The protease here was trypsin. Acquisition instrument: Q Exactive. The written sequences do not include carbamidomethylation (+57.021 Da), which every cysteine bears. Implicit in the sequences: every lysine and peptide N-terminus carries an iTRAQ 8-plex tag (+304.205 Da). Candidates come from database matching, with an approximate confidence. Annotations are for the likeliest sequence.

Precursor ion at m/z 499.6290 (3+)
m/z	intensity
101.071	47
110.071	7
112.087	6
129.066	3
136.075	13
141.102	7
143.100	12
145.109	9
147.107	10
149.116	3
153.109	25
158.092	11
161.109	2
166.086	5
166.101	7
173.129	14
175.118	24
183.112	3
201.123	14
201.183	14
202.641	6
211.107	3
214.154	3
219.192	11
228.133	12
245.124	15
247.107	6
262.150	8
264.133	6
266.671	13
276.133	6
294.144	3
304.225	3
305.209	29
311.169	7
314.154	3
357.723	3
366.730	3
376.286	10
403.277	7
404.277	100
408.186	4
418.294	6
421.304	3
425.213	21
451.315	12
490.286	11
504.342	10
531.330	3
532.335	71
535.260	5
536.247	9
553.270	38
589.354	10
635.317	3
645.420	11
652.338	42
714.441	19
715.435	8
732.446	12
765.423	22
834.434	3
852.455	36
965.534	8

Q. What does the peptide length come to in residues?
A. 10 residues.

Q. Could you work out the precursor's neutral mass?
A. 1495.865 Da = 3 × (m/z − 1.00728).

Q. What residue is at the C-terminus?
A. Arginine, R.

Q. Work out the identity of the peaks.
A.
m/z 175.118: y1
m/z 262.150: y2
m/z 425.213: y3
m/z 553.270: y4
m/z 652.338: y5
m/z 765.423: y6
m/z 852.455: y7
m/z 965.534: y8
m/z 404.277: b1
m/z 532.335: b2
m/z 645.420: b3
m/z 732.446: b4
m/z 158.092: y1-NH3
m/z 245.124: y2-NH3
m/z 408.186: y3-NH3
m/z 535.260: y4-H2O
m/z 536.247: y4-NH3
m/z 635.317: y5-NH3
m/z 714.441: b4-H2O
m/z 376.286: a1
m/z 504.342: a2
m/z 173.129: internal IS-CO
m/z 183.112: internal IS-H2O
m/z 201.123: internal IS
m/z 228.133: internal VQ
m/z 101.071: immonium Q
m/z 112.087: immonium R-NH3
m/z 136.075: immonium Y
m/z 305.209: whole tag

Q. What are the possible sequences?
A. VQISLVQYSR
Match confidence: high, 99%

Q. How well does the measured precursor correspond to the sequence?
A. Theory gives m/z 499.6295; the error is then -0.9 ppm.